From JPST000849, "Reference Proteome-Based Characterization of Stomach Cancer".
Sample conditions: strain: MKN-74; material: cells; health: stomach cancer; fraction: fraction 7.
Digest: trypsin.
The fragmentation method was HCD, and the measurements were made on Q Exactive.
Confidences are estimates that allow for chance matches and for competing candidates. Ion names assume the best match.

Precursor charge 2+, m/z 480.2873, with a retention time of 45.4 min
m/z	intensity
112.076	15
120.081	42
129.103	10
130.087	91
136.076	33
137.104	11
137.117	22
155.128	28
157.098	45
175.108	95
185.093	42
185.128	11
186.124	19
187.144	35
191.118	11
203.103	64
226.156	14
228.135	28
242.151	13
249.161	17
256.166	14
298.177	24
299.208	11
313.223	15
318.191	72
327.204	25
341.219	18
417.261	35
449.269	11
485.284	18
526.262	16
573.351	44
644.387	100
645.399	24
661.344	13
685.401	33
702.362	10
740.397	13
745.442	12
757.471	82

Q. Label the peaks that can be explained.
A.
y1	155.128
y2	318.191
y3	417.261
y5	644.387
y6	745.442
y1-H2O	137.117
b3-H2O	298.177
a2	187.144
int LNV	327.204
imm. Y	136.076

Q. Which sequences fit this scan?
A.
#1 TITLNVYK(+8.01) (0.99)